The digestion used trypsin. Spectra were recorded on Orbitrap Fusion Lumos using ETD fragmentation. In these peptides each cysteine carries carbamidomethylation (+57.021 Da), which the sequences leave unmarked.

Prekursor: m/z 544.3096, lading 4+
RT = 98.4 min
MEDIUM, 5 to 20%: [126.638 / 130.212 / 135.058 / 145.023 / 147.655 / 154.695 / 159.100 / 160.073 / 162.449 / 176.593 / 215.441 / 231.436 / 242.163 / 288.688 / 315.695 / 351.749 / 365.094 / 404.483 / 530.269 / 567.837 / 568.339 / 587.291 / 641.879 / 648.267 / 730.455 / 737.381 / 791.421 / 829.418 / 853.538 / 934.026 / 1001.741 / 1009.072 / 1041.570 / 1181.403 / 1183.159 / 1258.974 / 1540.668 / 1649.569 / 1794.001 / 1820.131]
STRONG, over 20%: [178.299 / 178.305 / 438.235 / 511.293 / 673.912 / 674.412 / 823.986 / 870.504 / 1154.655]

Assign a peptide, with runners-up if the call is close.
KYEEVARKLVILEGELER
How sure: firm, 99%

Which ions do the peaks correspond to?
159.100: z1
530.269: z4
587.291: z5
829.418: z7
1041.570: z9
1154.655: z10
641.879: z11²⁺
934.026: z16²⁺
438.235: c3
737.381: c6
511.293: c8²⁺
567.837: c9²⁺
673.912: c11²⁺
730.455: c12²⁺
1009.072: c17²⁺
568.339: c9²⁺ M+1
674.412: c11²⁺ M+1

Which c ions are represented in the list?
c3, c6, c8, c9, c11, c12 and c17.

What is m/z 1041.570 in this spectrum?
That's z9 at m/z 1041.570, in other words the last 9 residues (VILEGELER), charge 1+.